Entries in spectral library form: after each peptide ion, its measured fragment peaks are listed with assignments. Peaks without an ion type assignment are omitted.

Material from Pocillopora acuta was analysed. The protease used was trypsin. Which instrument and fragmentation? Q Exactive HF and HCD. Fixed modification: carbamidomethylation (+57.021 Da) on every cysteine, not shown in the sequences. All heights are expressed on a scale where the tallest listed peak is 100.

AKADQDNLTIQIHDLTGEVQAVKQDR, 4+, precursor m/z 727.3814
200.139 | 35.6% <b2>
386.204 | 19.0% <b4>
418.206 | 27.2% <y3>
472.273 | 24.7% <y8^2>
532.611 | 32.6% <y14^3>
546.300 | 65.9% <y4>
607.316 | 22.9% <y11-NH3^2>
615.828 | 20.1% <y11^2>
627.355 | 40.0% <y5-H2O>
645.369 | 47.1% <y5>
672.366 | 23.2% <y12^2>
716.409 | 95.1% <y6>
729.883 | 46.9% <y13^2>
798.411 | 100.0% <y14^2>
844.464 | 47.8% <y7>
854.951 | 37.7% <y15^2>
856.430 | 22.2% <b8>
909.440 | 24.6% <b17-NH3^2>
910.469 | 36.1% <y16-NH3^2>
918.986 | 28.9% <y16^2>
939.451 | 21.6% <b9-H2O>
957.458 | 32.0% <b9>
982.491 | 65.7% <b18^2>
1026.043 | 38.5% <y18^2>
1070.540 | 25.8% <b10>
1129.592 | 25.7% <y10>
1198.608 | 28.0% <b11>
1230.645 | 20.7% <y11>
1311.694 | 18.9% <b12>
Estimated confidence: almost certain, 99%

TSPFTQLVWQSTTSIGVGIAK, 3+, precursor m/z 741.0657
159.092 | 91.6% <W immonium>
189.087 | 37.2% <b2>
201.124 | 78.4% <y2-NH3>
218.150 | 30.9% <y2>
242.149 | 45.1% <GIA internal>
388.255 | 32.4% <y4>
474.233 | 33.9% <PFTQ internal>
544.348 | 74.4% <y6>
587.319 | 44.2% <PFTQL internal>
657.427 | 30.0% <y7>
744.472 | 58.5% <y8>
757.384 | 32.3% <b7-H2O>
845.519 | 59.9% <y9>
846.468 | 34.3% <a8>
856.470 | 42.5% <b8-H2O>
874.459 | 35.7% <b8>
946.564 | 48.5% <y10>
1033.597 | 100.0% <y11>
Estimated confidence: almost certain, 99%